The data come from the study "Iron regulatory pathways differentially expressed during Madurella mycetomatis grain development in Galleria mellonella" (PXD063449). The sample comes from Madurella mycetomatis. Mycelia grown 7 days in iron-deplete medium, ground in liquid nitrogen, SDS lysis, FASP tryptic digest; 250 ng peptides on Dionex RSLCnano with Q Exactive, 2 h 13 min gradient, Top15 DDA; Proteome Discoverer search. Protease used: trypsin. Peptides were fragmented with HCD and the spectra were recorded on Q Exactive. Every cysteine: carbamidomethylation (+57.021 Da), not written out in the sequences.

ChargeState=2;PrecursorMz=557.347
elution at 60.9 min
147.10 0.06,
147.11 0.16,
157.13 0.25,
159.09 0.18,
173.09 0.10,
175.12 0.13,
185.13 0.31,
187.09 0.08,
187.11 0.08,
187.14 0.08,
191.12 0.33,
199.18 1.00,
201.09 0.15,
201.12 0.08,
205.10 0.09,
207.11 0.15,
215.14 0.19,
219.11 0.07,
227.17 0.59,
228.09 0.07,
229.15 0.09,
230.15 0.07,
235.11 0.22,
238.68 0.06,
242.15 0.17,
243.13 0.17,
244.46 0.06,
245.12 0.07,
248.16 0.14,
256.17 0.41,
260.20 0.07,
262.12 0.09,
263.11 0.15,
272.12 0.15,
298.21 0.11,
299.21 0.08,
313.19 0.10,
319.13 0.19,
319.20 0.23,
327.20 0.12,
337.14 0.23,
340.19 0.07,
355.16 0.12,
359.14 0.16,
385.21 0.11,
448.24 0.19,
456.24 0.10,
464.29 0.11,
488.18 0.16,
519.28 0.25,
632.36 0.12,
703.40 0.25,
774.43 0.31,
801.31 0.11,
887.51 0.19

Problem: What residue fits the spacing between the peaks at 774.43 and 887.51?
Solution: Here the gap is 113.08, a match for leucine or isoleucine (L/I) with its residue mass of 113.08.

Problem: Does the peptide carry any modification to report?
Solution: No, there is none to report.

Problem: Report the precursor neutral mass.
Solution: Neutral mass: 1112.679 Da; formula: (m/z − 1.00728) × 2.

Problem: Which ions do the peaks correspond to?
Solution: y1 (147.11), y2 (248.16), y3 (319.20), y4 (448.24), y5 (519.28), y6 (632.36), y7 (703.40), y8 (774.43), y9 (887.51), b2 (227.17), y2-H2O (230.15), a2 (199.18), internal LAA (256.17), internal AEA (272.12), internal LLA (298.21), internal AALA (327.20), internal ALAE (385.21)

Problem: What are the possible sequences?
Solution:
1. LLLAALAEATK | 0.99

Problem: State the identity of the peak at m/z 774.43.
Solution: m/z 774.43 corresponds to y8, i.e. the last 8 residues (AALAEATK), charge 1+.